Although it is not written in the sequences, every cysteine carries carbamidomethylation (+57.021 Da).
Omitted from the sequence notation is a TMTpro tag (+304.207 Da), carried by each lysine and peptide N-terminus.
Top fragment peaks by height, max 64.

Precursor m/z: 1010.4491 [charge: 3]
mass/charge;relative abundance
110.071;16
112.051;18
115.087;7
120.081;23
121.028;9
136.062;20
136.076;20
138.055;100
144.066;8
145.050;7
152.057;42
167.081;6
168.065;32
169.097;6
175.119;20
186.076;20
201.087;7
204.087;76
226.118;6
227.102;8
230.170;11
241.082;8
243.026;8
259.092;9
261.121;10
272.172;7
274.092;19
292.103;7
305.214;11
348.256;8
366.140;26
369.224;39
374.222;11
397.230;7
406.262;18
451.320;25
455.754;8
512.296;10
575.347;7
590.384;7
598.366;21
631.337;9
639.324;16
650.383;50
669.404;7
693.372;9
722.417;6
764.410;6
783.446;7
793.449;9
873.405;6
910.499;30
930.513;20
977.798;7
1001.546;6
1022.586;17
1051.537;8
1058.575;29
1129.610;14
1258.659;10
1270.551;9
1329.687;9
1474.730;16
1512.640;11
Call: GVNFAEEPMRSDSENGEEEEAAEAGA
ID confidence: 60%
Annotated peaks: 120.081 (immonium F) | 305.214 (whole tag) | 575.347 (b3) | 722.417 (b4) | 793.449 (b5) | 1051.537 (b7)

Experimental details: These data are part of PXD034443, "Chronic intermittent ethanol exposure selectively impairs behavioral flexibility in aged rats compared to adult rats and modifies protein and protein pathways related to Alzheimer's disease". Derived from Rattus norvegicus. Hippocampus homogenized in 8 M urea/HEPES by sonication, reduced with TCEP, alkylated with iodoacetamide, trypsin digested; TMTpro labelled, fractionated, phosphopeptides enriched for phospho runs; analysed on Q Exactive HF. The sample: material: hippocampus; time: young adult (8 weeks old at start); extract: phosphopeptide enrichment; tmt mix: ethanol gavage and water gavage rats; fraction: 10. The proteins were cleaved with trypsin. Measured on Q Exactive HF.